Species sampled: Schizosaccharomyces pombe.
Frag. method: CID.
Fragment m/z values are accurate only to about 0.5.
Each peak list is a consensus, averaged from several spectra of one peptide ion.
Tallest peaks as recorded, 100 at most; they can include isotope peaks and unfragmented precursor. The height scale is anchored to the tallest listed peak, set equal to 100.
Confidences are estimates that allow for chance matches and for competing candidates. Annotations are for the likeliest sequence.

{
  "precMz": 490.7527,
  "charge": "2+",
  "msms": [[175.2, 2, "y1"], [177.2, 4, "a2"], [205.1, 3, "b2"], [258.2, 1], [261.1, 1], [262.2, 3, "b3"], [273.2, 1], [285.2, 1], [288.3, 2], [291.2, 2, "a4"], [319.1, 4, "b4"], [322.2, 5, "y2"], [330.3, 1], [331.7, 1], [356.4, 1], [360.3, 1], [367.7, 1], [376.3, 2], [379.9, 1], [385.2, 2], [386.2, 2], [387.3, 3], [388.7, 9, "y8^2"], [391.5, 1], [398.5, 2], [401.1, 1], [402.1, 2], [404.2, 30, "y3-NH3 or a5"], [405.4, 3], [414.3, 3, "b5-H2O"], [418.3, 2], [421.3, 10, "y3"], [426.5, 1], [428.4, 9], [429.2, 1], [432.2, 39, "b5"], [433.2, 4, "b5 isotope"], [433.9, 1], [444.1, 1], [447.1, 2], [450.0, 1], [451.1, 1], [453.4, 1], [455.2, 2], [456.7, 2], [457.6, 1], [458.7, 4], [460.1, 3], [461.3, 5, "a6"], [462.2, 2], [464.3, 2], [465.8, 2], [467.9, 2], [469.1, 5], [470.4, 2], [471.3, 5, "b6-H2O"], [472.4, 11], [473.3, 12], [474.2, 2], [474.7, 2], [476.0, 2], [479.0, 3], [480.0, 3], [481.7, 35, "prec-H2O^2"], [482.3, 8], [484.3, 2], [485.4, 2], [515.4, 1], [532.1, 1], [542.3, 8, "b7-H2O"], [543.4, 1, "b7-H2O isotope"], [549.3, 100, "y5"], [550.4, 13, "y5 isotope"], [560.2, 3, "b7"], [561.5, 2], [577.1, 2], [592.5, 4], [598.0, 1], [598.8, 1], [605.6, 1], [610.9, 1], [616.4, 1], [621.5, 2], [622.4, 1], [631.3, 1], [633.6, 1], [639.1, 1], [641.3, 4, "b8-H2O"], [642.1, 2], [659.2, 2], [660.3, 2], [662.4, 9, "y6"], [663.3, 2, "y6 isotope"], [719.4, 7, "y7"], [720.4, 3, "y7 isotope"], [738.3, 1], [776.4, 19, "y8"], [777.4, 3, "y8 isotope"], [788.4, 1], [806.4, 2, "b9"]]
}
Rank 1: GFGGIGAVM(+15.99)R (firm, 99%)
Explained intensity: 68% | Cleavages seen: 7 of 9